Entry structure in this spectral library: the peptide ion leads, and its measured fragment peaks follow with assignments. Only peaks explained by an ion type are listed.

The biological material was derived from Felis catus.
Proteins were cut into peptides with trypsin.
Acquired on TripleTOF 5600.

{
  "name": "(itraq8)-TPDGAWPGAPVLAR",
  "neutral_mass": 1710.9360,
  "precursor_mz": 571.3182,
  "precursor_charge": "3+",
  "peaks": [[780.480, 100.0, "y8"], [159.092, 97.9, "W immonium"], [406.258, 46.5, "b1"], [555.362, 43.2, "y5"], [683.429, 30.7, "y7"], [175.121, 29.7, "y1"], [155.081, 23.1, "int PG"], [675.356, 21.0, "b4"], [226.120, 19.4, "int PGA"], [746.410, 16.6, "b5"], [169.134, 15.6, "int PV-CO"], [197.128, 14.0, "int PV"], [618.342, 11.0, "b3"], [323.170, 9.2, "int PGAP"], [270.107, 7.9, "int PDG"], [246.155, 7.7, "y2"], [626.386, 7.6, "y6"], [657.347, 6.9, "b4-H2O"], [458.300, 6.8, "y4"], [519.295, 6.2, "y10++"], [538.332, 5.9, "y5-NH3"]]
}
Certainty: 99%

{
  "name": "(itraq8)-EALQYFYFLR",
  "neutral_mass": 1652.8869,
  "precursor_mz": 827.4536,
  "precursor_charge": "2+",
  "peaks": [[1349.655, 100.0, "b8-NH3"], [1220.651, 88.7, "y9"], [136.075, 72.0, "Y immonium"], [175.118, 71.0, "y1"], [434.257, 70.6, "b1"], [305.215, 56.7, "whole tag"], [909.505, 47.9, "b5"], [908.450, 39.8, "y6"], [477.289, 35.3, "a2"], [618.381, 35.3, "b3"], [745.415, 35.3, "y5"], [1036.527, 31.8, "y7"], [406.255, 29.3, "a1"], [1219.641, 28.3, "b7"]]
}
Certainty: 99%

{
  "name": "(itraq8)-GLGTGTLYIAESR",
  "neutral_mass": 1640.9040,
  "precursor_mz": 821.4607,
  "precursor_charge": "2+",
  "peaks": [[1167.590, 100.0, "y11"], [362.231, 79.0, "b1"], [262.150, 76.0, "y2"], [904.537, 44.0, "b7"], [1067.599, 41.0, "b8"], [1280.695, 40.4, "y12"], [1009.538, 35.8, "y9"], [447.330, 34.0, "a2"], [475.310, 33.9, "b2"], [175.118, 33.3, "y1"], [1110.571, 23.1, "y10"], [158.091, 21.9, "y1-NH3"], [1180.692, 20.1, "b9"], [851.466, 19.5, "y7"], [136.077, 19.0, "Y immonium"], [532.337, 19.0, "b3"], [245.126, 19.0, "y2-NH3"], [462.228, 18.9, "y4"], [791.465, 18.5, "b6"], [690.401, 13.1, "b5"], [575.297, 12.4, "y11-H2O++"]]
}
Certainty: 99%

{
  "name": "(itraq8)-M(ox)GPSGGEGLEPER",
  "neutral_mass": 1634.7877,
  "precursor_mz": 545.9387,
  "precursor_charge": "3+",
  "peaks": [[401.212, 100.0, "y3"], [700.353, 78.2, "y6"], [384.189, 66.5, "y3-NH3"], [530.261, 59.5, "y4"], [509.270, 54.0, "b2"], [943.473, 46.9, "y9"], [175.122, 31.3, "y1"], [512.251, 25.1, "y4-H2O"], [1030.492, 25.1, "y10"], [445.272, 23.6, "b2-CH4SO"], [643.354, 22.7, "y5"], [305.216, 19.6, "whole tag"], [829.412, 16.6, "y7"], [811.389, 16.5, "y7-H2O"]]
}
Certainty: 99%